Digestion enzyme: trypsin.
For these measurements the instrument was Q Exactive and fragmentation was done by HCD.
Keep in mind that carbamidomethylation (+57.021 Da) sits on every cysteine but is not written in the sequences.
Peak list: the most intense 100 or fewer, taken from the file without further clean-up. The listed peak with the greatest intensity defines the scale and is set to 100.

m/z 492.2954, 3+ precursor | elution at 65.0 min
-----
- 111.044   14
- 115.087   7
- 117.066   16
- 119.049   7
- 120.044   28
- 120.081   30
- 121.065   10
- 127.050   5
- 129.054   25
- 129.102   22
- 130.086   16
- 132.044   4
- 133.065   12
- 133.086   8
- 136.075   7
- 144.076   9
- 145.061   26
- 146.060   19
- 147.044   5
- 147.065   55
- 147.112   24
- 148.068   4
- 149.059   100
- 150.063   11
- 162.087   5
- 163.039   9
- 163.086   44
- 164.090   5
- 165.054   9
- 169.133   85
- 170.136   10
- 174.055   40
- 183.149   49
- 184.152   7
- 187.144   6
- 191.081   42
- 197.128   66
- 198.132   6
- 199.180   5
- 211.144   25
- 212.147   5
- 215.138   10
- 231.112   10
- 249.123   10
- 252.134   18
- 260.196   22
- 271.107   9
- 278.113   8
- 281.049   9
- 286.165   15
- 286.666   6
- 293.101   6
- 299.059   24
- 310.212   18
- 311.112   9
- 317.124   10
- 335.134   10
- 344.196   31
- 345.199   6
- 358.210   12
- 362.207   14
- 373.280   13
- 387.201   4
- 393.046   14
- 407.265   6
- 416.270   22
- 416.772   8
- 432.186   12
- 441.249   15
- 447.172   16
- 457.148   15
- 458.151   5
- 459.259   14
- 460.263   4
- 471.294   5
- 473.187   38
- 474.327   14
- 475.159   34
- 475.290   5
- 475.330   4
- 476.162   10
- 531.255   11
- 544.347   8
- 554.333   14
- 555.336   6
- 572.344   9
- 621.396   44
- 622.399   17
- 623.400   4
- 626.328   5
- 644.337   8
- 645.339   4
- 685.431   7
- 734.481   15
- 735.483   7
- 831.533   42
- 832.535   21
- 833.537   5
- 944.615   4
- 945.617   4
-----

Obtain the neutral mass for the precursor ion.
1473.864 Da, obtained as 3 × (m/z − 1.00728).

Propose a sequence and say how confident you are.
1. GSW(+3.99)PVLPIFTLLK [0.90]

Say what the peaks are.
- a2, 117.07
- imm. F, 120.08
- b2-H2O, 127.05
- y1-H2O, 129.10
- y1-NH3, 130.09
- b2, 145.06
- y1, 147.11
- y3^2, 187.14
- y2, 260.20
- internal PVL, 310.21
- b3-H2O, 317.12
- b3, 335.13
- internal IFT-H2O, 344.20
- internal IFT-H2O M+1, 345.20
- internal PIF, 358.21
- internal IFT, 362.21
- y3, 373.28
- internal W(+3.99)PV, 387.20
- y7-H2O^2, 407.27
- y7^2, 416.27
- y7^2 M+1, 416.77
- b4, 432.19
- internal PIFT, 459.26
- internal PIFT M+1, 460.26
- internal LPIF, 471.29
- y4, 474.33
- internal IFTL, 475.29
- y4 M+1, 475.33
- b5, 531.26
- internal PIFTL, 572.34
- y5, 621.40
- y5 M+1, 622.40
- y5 M+2, 623.40
- b6-H2O, 626.33
- b6, 644.34
- b6 M+1, 645.34
- internal PIFTLL, 685.43
- y6, 734.48
- y6 M+1, 735.48
- y7, 831.53
- y7 M+1, 832.54
- y7 M+2, 833.54
- y8, 944.62
- y8 M+1, 945.62

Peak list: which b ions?
b2, b3, b4, b5 and b6.

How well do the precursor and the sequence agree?
The error is +3.3 ppm relative to the theoretical m/z of 492.2938.

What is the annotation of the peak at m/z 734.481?
The m/z 734.481 peak is y6, meaning the last 6 residues (IFTLLK), charge 1+.

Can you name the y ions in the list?
y1, y2, y3, y4, y5, y6, y7 and y8.